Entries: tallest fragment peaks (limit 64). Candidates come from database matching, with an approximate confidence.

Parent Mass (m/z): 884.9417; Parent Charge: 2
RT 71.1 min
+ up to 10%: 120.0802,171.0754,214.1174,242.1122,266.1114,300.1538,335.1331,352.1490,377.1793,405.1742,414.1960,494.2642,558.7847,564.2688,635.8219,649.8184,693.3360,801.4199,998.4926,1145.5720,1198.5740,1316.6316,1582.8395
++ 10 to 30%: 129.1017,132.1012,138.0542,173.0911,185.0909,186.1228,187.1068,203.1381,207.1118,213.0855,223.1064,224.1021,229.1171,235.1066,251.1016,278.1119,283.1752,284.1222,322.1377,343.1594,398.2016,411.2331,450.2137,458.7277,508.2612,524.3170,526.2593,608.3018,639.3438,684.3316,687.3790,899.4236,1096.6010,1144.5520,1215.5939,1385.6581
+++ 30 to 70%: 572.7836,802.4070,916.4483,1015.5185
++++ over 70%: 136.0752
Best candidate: DPGKQLYNVEATSYAL
Match confidence: firm, 99%
Other contenders: -
Elemental formula: C79H121N19O27; Mass error: +0.5 ppm; Matched intensity: 79%; Cleavages seen: 12 of 15; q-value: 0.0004; From protein: Complement C3 (C3, P01024); Protein positions: 1222-1237; Species: Homo sapiens; Order not shown by the fragments: D1-P2, G3-K4, S13-Y14
Labelled peaks:
132.1012 → y1
136.0752 → immonium Y
173.0911 → AT internal
185.0909 → a2
186.1228 → GK internal
203.1381 → y2
207.1118 → YA-28 internal
213.0855 → b2
214.1174 → NV internal
223.1064 → SY-28 internal
229.1171 → VE internal
235.1066 → YA internal
242.1122 → a3
251.1016 → SY internal
278.1119 → YN internal
283.1752 → PGK internal
300.1538 → VEA internal
322.1377 → SYA internal
343.1594 → NVE internal
352.1490 → TSY internal
377.1793 → YNV internal
398.2016 → b4
411.2331 → PGKQ internal
414.1960 → NVEA internal
450.2137 → b8-17^2
458.7277 → b8^2
508.2612 → b9^2
524.3170 → PGKQL internal
526.2593 → b5
564.2688 → b10-17^2
572.7836 → b10^2
608.3018 → b11^2
639.3438 → b6
649.8184 → b12-18^2
687.3790 → PGKQLY internal
693.3360 → b13-18^2
802.4070 → b7
899.4236 → b8-17
916.4483 → b8
998.4926 → b9-17
1015.5185 → b9
1144.5520 → b10
1198.5740 → b11-17
1215.5939 → b11
1316.6316 → b12
1385.6581 → b13-18

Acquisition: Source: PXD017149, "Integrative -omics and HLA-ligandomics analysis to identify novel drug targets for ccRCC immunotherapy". The sample was sourced from Homo sapiens. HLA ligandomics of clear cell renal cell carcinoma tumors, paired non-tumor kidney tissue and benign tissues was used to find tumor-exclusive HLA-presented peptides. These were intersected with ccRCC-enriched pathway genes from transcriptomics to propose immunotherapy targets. Sample conditions: material: tumor tissue; clinical group: clear cell renal cell carcinoma; extract: HLA class II peptides (Tü39 and L243 immunoprecipitation). Enzyme field: none; sample not digested. Fragmentation: HCD; instrument: LTQ Orbitrap.